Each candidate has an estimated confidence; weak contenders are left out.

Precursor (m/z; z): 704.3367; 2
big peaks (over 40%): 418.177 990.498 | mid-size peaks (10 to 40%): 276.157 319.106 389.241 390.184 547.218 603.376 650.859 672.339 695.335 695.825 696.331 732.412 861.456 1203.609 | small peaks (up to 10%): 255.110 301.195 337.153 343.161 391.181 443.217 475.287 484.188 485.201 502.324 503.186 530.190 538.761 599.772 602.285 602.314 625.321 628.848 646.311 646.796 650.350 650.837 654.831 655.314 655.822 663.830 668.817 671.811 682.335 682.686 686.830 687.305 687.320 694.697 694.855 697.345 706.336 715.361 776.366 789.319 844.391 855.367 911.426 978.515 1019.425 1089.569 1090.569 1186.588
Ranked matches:
1. GM[Oxidation]NVEEETLIEK	99%
Mods: oxidation on M2; Elemental formula: C58H98N14O24S; Monoisotopic mass: 1406.6599 Da; Matched intensity: 67%; Backbone bonds with an ion: 9 of 11; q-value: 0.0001; Source protein: Mucin 13, cell surface associated (MUC13, E1BAQ3); Residues: 240-251; Protein's organism: Bos taurus; Precursor neutral mass: 1406.659 Da
Fragment ions: 276.157 = y_2 | 389.241 = y_3 | 502.324 = y_4 | 603.376 = y_5 | 732.412 = y_6 | 861.456 = y_7 | 990.498 = y_8 | 1089.569 = y_9 | 1203.609 = y_10 | 602.314 = y_10²⁺ | 319.106 = b_3 | 418.177 = b_4 | 547.218 = b_5 | 1019.425 = b_9 | 1186.588 = y_10-NH3 | 255.110 = b_3-CH4SO | 530.190 = b_5-NH3 | 672.339 = precursor-CH4SO²⁺ | 695.335 = precursor-H2O²⁺ | 695.825 = precursor-NH3²⁺ | 343.161 = NVE internal | 696.331 = precursor-NH3²⁺+i | 1090.569 = y_9+i

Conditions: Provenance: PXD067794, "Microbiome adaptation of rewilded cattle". Sampled organism(s): Bos taurus. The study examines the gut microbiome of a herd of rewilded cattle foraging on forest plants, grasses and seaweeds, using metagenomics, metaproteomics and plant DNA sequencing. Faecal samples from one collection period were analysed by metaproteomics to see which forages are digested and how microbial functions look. Sample conditions: material: feces; setting: rewilded free-ranging herd, forest and coastal foraging; extract: microbial cell protein, in-gel tryptic digest. The protease used was trypsin. The measurements were made on timsTOF Pro.